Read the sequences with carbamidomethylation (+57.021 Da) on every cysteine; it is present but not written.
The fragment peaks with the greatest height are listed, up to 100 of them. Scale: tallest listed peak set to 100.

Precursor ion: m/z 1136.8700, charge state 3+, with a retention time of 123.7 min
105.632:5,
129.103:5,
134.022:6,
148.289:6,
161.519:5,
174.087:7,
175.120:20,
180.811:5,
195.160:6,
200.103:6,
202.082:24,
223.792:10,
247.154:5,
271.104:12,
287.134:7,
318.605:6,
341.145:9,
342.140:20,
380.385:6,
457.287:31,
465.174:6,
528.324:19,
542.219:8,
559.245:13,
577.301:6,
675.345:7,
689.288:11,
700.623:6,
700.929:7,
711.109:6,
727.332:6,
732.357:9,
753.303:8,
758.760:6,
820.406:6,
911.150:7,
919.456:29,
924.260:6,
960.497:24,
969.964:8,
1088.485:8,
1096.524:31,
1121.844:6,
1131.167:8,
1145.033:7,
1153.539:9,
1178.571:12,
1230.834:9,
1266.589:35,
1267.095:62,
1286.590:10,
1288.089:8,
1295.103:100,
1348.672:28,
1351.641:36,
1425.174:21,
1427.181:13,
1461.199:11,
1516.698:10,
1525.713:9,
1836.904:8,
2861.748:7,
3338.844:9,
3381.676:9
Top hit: NSSAQAFLGPENPEEPYLDGINYNCVAPGKR as its M+1 isotope
How sure: 90%
Modifications: only the fixed ones
Chemical formula: C148H223N41O50S
Monoisotopic mass: 3406.5888 Da
Taxon: Homo sapiens
Residues the ladder does not order: N1-S2, S3-A6, P10-E11, P13-E15, P16-L18, G20-I21, N22-V26, P28-K30
Ions assigned: 174.087 -> a2, 175.120 -> y1, 200.103 -> internal AQ, 202.082 -> b2, 271.104 -> b3-18, 287.134 -> internal SAQ, 341.145 -> internal PEN, 342.140 -> b4-18, 457.287 -> y4, 528.324 -> y5, 542.219 -> b6-17, 559.245 -> b6, 689.288 -> b7-17, 732.357 -> y13(2+), 1096.524 -> y19(2+), 1145.033 -> y20-17(2+), 1153.539 -> y20(2+), 1178.571 -> y10, 1266.589 -> y22(2+), 1267.095 -> y22(2+) iso1, 1286.590 -> y23-17(2+), 1295.103 -> y23(2+), 1348.672 -> y12, 1351.641 -> y24(2+), 1425.174 -> y25(2+), 1836.904 -> y16

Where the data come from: Sampled organism(s): Homo sapiens. Sample conditions: strain: K562; material: nuclear fraction; extract: total protein; method: nanoLC-MS/MS Q Exactive Plus, data-dependent. Enzymatic digestion was performed using trypsin. Frag. method: HCD.